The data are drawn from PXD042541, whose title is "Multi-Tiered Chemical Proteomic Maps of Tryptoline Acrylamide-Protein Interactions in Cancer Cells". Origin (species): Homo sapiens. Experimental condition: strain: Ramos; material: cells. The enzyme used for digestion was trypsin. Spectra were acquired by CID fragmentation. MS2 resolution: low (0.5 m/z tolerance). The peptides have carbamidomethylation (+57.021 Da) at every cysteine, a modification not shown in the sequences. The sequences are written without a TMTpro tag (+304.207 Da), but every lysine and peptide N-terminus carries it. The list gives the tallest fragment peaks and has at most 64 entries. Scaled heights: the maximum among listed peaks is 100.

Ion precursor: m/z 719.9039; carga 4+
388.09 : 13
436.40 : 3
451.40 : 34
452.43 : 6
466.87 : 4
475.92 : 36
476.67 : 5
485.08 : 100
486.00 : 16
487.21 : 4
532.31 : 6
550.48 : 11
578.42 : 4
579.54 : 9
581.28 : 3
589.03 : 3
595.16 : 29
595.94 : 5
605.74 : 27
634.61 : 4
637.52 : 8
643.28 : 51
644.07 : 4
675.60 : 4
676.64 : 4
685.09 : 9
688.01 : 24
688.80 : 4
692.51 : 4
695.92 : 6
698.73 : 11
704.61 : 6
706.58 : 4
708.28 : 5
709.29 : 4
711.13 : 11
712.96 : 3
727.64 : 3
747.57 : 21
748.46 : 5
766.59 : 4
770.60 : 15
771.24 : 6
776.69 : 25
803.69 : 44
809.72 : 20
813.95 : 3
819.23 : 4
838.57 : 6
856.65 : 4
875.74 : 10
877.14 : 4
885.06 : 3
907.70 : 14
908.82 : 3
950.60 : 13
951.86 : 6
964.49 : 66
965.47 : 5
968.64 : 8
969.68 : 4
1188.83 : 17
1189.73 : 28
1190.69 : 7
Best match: EASFVHGRPQGTLEIPSESVK (0.99)
Mods: only the fixed ones; Precursor mass error: +6.1 ppm; Intensity explained: 45%; Source protein: Centrosomal protein of 152 kDa (CEP152, O94986); Location: 1587-1607; Species: Homo sapiens; Neutral mass: 2875.586 Da; Residues the ladder does not order: E1-V5, G7-R8, P9-E14, P16-S17
Peak identities:
388.09 : 13 ?
436.40 : 3 ?
451.40 : 34 y1
452.43 : 6 y1 iso1
466.87 : 4 ?
475.92 : 36 y6++
476.67 : 5 ?
485.08 : 100 ?
486.00 : 16 ?
487.21 : 4 ?
532.31 : 6 ?
550.48 : 11 y2
578.42 : 4 ?
579.54 : 9 ?
581.28 : 3 ?
589.03 : 3 ?
595.16 : 29 b8++
595.94 : 5 ?
605.74 : 27 b14+++
634.61 : 4 ?
637.52 : 8 y3
643.28 : 51 b15+++ or b9++
644.07 : 4 ?
675.60 : 4 ?
676.64 : 4 ?
685.09 : 9 ?
688.01 : 24 ?
688.80 : 4 ?
692.51 : 4 ?
695.92 : 6 ?
698.73 : 11 ?
704.61 : 6 ?
706.58 : 4 ?
708.28 : 5 ?
709.29 : 4 ?
711.13 : 11 ?
712.96 : 3 ?
727.64 : 3 ?
747.57 : 21 b18+++
748.46 : 5 ?
766.59 : 4 y4
770.60 : 15 ?
771.24 : 6 ?
776.69 : 25 b19+++
803.69 : 44 ?
809.72 : 20 ?
813.95 : 3 ?
819.23 : 4 ?
838.57 : 6 b5
856.65 : 4 ?
875.74 : 10 ?
877.14 : 4 ?
885.06 : 3 ?
907.70 : 14 b14++
908.82 : 3 ?
950.60 : 13 y6
951.86 : 6 y15++
964.49 : 66 b15++
965.47 : 5 ?
968.64 : 8 ?
969.68 : 4 ?
1188.83 : 17 b8
1189.73 : 28 ?
1190.69 : 7 ?